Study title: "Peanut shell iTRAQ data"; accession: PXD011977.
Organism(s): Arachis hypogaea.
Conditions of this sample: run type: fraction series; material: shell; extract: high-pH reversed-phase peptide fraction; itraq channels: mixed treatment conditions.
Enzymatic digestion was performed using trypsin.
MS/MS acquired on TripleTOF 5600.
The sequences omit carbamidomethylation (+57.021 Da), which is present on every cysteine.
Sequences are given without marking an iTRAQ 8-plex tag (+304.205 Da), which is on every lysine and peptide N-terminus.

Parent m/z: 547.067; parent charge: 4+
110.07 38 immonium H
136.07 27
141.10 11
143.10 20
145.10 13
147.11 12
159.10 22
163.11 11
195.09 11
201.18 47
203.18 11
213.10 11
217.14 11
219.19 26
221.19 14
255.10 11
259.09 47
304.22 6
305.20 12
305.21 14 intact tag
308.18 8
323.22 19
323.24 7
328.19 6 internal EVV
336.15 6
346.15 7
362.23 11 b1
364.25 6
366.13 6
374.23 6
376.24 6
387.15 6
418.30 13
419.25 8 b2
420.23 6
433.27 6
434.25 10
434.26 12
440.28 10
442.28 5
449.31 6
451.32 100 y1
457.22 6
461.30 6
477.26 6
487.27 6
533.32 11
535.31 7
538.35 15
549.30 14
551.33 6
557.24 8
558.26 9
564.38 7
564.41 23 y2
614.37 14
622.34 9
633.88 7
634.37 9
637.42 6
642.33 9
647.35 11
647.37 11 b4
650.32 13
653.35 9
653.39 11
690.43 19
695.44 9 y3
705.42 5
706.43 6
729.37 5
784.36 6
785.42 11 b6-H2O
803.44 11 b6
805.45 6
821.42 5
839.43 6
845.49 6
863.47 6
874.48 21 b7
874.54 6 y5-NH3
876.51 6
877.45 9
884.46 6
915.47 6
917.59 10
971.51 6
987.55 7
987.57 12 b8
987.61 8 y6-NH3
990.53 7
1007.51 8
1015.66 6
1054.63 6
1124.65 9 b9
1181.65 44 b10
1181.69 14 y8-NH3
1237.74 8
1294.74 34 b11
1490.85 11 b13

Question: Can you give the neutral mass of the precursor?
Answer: Applying (m/z − 1.00728) × 4 yields 2184.239 Da.

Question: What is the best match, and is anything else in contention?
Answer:
  GGEVVGALHGIPVMLK, 99%

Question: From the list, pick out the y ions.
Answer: y1, y2 and y3.

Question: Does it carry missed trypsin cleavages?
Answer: There are none.

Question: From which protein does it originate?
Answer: Amidase domain-containing protein (Ahy_A03g016451, A0A445E3H1), residues 96 to 111; it is shared, with other genes numbering 1.

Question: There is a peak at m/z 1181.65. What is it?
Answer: m/z 1181.65 represents b10, namely the first 10 residues (GGEVVGALHG), charge 1+.